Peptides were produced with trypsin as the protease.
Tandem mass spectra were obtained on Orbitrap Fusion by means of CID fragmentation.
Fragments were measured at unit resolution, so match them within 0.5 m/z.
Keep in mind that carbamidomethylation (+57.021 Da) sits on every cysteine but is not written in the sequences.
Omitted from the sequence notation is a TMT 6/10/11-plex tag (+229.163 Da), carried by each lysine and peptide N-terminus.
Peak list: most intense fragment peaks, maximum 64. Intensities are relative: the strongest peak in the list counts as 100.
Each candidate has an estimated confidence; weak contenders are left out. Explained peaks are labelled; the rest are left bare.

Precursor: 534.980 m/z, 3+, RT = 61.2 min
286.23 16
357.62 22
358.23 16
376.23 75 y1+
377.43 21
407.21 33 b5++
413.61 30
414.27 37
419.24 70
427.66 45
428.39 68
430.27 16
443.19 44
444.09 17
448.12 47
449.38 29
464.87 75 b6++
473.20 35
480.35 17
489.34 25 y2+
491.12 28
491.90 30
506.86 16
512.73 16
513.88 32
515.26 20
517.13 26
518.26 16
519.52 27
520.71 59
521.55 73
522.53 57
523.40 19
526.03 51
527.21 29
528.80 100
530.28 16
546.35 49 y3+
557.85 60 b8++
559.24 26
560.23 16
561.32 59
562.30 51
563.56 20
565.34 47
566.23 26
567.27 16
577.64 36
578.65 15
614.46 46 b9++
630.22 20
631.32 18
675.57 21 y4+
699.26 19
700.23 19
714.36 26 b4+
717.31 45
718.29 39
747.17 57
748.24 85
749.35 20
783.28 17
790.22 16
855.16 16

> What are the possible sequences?
* SHLFVDEGLK 99%